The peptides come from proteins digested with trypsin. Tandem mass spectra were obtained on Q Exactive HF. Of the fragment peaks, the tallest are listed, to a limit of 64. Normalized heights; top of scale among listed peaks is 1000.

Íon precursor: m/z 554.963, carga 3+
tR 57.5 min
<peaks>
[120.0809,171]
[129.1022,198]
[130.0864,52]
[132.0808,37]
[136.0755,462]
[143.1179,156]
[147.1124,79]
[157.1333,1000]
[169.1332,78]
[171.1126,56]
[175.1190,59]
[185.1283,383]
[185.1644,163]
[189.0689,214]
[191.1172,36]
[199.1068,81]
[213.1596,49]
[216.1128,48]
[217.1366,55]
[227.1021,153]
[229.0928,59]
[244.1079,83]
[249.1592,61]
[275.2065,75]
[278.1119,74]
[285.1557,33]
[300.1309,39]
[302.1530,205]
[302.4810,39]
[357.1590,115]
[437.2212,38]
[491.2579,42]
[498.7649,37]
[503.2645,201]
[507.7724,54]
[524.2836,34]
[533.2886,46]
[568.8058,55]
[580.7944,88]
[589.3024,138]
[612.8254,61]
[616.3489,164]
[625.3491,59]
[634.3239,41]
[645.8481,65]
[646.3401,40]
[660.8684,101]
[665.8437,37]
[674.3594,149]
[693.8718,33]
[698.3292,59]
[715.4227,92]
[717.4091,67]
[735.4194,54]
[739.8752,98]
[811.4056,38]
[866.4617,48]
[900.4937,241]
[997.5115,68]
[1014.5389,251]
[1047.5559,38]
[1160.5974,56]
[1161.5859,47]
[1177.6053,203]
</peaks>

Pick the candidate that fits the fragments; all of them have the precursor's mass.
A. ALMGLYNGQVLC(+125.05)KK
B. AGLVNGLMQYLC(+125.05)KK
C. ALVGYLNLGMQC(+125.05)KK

ALMGLYNGQVLC(+125.05)KK, labeled A. For the b and y ions, the match counts are 15 for A, 5 for B and 6 for C.

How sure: 99%
Explained peaks: y1-H2O (129.1022), y1-NH3 (130.0864), immonium Y (136.0755), internal-GL-CO (143.1179), y1 (147.1124), a2 (157.1333), internal-GL (171.1126), b2 (185.1283), internal-VL-CO (185.1644), internal-MG (189.0689), internal-VL (213.1596), y2 (275.2065), internal-YN (278.1119), internal-GQV (285.1557), internal-NGQ (300.1309), internal-LMG (302.1530), internal-C(+125.05)K (357.1590), y3 (503.2645), y8^2+ (507.7724), y9-NH3^2+ (580.7944), y9^2+ (589.3024), y4 (616.3489), y10^2+ (645.8481), y11-NH3^2+ (665.8437), y11^2+ (674.3594), y5 (715.4227), y12^2+ (739.8752), y7 (900.4937), y8-NH3 (997.5115), y8 (1014.5389), b11 (1160.5974), y9 (1177.6053)